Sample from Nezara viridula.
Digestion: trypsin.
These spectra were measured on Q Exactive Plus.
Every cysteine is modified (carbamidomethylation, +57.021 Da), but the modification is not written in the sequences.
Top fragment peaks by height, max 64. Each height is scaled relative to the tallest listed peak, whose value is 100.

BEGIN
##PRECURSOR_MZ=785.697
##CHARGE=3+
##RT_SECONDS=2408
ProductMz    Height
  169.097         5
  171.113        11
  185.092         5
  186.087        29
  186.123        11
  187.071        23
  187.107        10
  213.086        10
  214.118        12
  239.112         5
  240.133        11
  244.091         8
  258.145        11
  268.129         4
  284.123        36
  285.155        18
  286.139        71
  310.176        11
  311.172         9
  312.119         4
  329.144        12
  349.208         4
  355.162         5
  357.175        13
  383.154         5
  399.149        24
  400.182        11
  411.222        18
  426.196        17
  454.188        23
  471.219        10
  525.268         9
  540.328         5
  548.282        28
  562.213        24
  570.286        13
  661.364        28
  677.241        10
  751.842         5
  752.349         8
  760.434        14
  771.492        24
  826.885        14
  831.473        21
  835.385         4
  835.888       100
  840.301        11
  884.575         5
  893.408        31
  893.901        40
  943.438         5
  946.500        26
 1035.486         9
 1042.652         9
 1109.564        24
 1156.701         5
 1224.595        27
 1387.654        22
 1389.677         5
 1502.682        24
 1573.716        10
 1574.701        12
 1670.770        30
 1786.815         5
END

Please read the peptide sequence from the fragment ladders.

Precursor: m/z 785.697; charge: 3+; neutral mass: 2354.069 Da.

y-ion ladder, read starting at the C-terminus, from H2O plus a proton (19.018):
y2 310.176: +291.158 = possibly K + Y
y3 411.222: +101.046 = T
y4 548.282: +137.060 = H
y5 661.364: +113.082 = L/I
y6 760.434: +99.070 = V
y7 831.473: +71.039 = A
y8 946.500: +115.027 = tentatively D
y9 1109.564: +163.064 = Y
y10 1224.595: +115.031 = D
y11 1387.654: +163.059 = Y
y12 1502.682: +115.028 = D
y13 1573.716: +71.034 = A
y14 1670.770: +97.054 = P
Delta mass, final y ion to intact peptide (MH+): 684.31 = a gap, not read here

From a start of one proton (1.007), the b ions read from the N-terminal end:
b 187.071: +186.064 = possibly W, or A + D, or E + G
b 286.139: +99.068 = V
b 357.175: +71.036 = A
b 471.219: +114.044 = N
b 570.286: +99.067 = V

From b 570.286, y 1670.770 and the neutral mass: 115.03 = D

Combined: <186.064>VANVDPADYDY<115.027>AVLHT<291.158>. These steps give only the mass of each gap. Leu and Ile weigh the same, so both are written L.

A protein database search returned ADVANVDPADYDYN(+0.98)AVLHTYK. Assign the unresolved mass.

The gap of 186.064 is AD, calculated 186.064.
The gap of 115.027 is N(+0.98), calculated 115.027.
The gap of 291.158 is YK, calculated 291.158.
Calculated mass 2354.070 Da; observed 2354.069 Da.

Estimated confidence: 99%
Annotation:
310.176	y(2) +YK
411.222	y(3) +T
548.282	y(4) +H
661.364	y(5) +L
760.434	y(6) +V
831.473	y(7) +A
946.500	y(8) +N(+0.98)
1109.564	y(9) +Y
1224.595	y(10) +D
1387.654	y(11) +Y
1502.682	y(12) +D
751.842	y(12)^2
1573.716	y(13) +A
1670.770	y(14) +P
835.888	y(14)^2
893.408	y(15)^2 +D
1035.486	y(18)^2 +ANV
187.071	b(2) +AD
286.139	b(3) +V
357.175	b(4) +A
471.219	b(5) +N
570.286	b(6) +V
826.885	y(14)-H2O^2
268.129	b(3)-H2O
454.188	b(5)-NH3
835.385	b(9)-H2O
258.145	a(3)
169.097	internal-PA
171.113	internal-VA
185.092	internal-DP-CO
186.087	internal-AN
186.123	internal-NV-CO
213.086	internal-DP
214.118	internal-NV
239.112	internal-HT
284.123	internal-DPA
285.155	internal-VAN
329.144	internal-NVD
399.149	internal-DPAD
400.182	internal-DVAN
426.196	internal-NVDP
562.213	internal-PADYD
752.349	y(12)^2 13C